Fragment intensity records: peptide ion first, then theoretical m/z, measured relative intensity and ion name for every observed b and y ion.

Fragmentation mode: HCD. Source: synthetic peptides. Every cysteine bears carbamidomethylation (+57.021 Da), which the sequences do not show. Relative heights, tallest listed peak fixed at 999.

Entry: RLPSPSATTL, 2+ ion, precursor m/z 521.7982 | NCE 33
132.1019(310) <y1>
233.1496(669) <y2>
270.1924(140) <b2>
276.1686(30) <b5++>
319.6847(60) <b6++>
334.1973(50) <y3>
355.2032(20) <b7++>
405.7271(80) <b8++>
454.2773(420) <b4>
456.2509(30) <b9++>
589.3192(50) <y6>
638.3621(470) <b6>
709.3992(999) <b7>
773.4039(30) <y8>
810.4468(719) <b8>
911.4945(270) <b9>

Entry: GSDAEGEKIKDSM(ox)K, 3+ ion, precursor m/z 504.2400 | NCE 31
145.0608(240) <b2>
147.1128(40) <y1>
260.0877(200) <b3>
312.6547(40) <y5++>
331.1248(90) <b4>
381.1802(100) <y3>
433.2442(30) <y7++>
460.1674(50) <b5>
496.2072(70) <y4>
526.2762(450) <y9++>
590.7975(519) <y10++>
624.3021(80) <y5>
626.3161(679) <y11++>
683.8296(999) <y12++>
727.3456(40) <y13++>
737.3862(70) <y6>

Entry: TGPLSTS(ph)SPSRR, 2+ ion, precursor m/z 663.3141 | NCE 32
159.0764(100) <b2>
175.1190(999) <y1>
256.1292(789) <b3>
369.2133(210) <b4>
456.2453(160) <b5>
479.2111(100) <y8++>
515.3049(420) <y4>
584.2795(629) <y10++>
602.3369(529) <y5>
612.7903(280) <y11++>
769.3353(90) <y6>
870.3829(180) <y7>
957.4150(340) <y8>
1070.4990(140) <y9>

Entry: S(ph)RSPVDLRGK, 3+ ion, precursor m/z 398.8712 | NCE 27
204.1343(20) <y2>
237.1634(999) <y4++>
254.5994(10) <b4++>
294.6768(60) <y5++>
360.2354(50) <y3>
392.7374(20) <y7++>
411.1388(170) <b3>
436.2534(10) <y8++>
473.3195(230) <y4>
508.1915(20) <b4>
588.3464(769) <y5>
687.4148(50) <y6>
722.2869(50) <b6>

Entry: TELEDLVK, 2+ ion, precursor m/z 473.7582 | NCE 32
147.1128(160) <y1>
231.0975(599) <b2>
246.1812(180) <y2>
344.1816(20) <b3>
358.7131(20) <y6++>
359.2653(130) <y3>
474.2922(200) <y4>
588.2512(10) <b5>
603.3348(300) <y5>
716.4189(999) <y6>
845.4615(150) <y7>

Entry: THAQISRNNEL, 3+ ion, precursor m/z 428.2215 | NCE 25
132.1019(340) <y1>
239.1139(350) <b2>
310.1510(120) <b3>
319.6665(40) <b6++>
397.7170(60) <b7++>
438.2096(380) <b4>
454.7385(110) <b8++>
511.7599(969) <b9++>
551.2936(80) <b5>
576.2812(999) <b10++>
645.3315(30) <y5>
732.3635(60) <y6>

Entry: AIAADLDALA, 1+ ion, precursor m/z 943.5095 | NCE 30
185.1284(589) <b2>
256.1656(768) <b3>
327.2027(410) <b4>
442.2296(999) <b5>
555.3137(210) <b6>
670.3406(778) <b7>
741.3777(326) <b8>

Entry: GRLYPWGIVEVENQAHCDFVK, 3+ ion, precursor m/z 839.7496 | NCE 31
147.1128(480) <y1>
197.1284(70) <y3++>
214.1299(30) <b2>
246.1812(170) <y2>
294.1686(20) <b5++>
327.2139(40) <b3>
387.2083(20) <b6++>
393.2496(180) <y3>
403.1867(80) <y6++>
415.7190(260) <b7++>
438.7053(20) <y7++>
472.2610(400) <b8++>
490.2773(320) <b4>
502.7346(30) <y8++>
508.2766(80) <y4>
521.7953(190) <b9++>
559.7560(110) <y9++>
586.3166(160) <b10++>
587.3300(30) <b5>
624.2773(70) <y10++>
635.8508(40) <b11++>
668.3073(340) <y5>
673.8115(70) <y11++>
738.3328(60) <y12++>
757.3936(30) <b13++>
773.4093(160) <b6>
787.8670(70) <y13++>
805.3661(380) <y6>
821.4229(50) <b14++>
830.4308(999) <b7>
856.9414(30) <b15++>
876.4033(320) <y7>
925.4708(70) <b16++>
943.5148(839) <b8>
1004.4619(100) <y8>
1005.4861(70) <b17++>
1014.4858(190) <y17++>
1042.5833(290) <b9>
1062.9996(270) <b18++>
1096.0175(40) <y18++>
1118.5048(210) <y9>
1136.5338(130) <b19++>
1152.5596(20) <y19++>
1171.6259(529) <b10>
1186.0680(40) <b20++>
1247.5474(260) <y10>
1270.6942(110) <b11>
1346.6157(160) <y11>
1399.7368(100) <b12>
1475.6583(120) <y12>
1513.7798(50) <b13>
1574.7268(50) <y13>
1641.8384(40) <b14>
1712.8755(70) <b15>

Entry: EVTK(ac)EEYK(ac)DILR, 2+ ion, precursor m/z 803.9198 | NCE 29
175.1190(160) <y1>
229.1183(120) <b2>
288.2030(250) <y2>
330.1660(30) <b3>
401.2871(150) <y3>
500.2715(40) <b4>
516.3140(290) <y4>
629.3141(60) <b5>
639.3405(190) <y9++>
686.4196(290) <y5>
689.8643(310) <y10++>
739.3985(10) <y11++>
758.3567(20) <b6>
849.4829(480) <y6>
921.4200(10) <b7>
978.5255(739) <y7>
1091.5255(10) <b8>
1107.5681(999) <y8>
1277.6736(230) <y9>
1378.7213(230) <y10>

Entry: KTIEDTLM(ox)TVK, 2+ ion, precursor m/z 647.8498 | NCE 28
147.1128(240) <y1>
230.1499(240) <b2>
246.1812(80) <y2>
343.2340(120) <b3>
347.2289(120) <y3>
472.2766(80) <b4>
474.7390(80) <b8++>
494.2643(120) <y4>
525.2628(40) <b9++>
587.3035(160) <b5>
607.3484(320) <y5>
708.3961(280) <y6>
801.4352(120) <b7>
823.4230(360) <y7>
948.4706(120) <b8>
952.4656(679) <y8>
1049.5183(160) <b9>
1065.5497(919) <y9>
1148.5868(360) <b10>
1166.5973(999) <y10>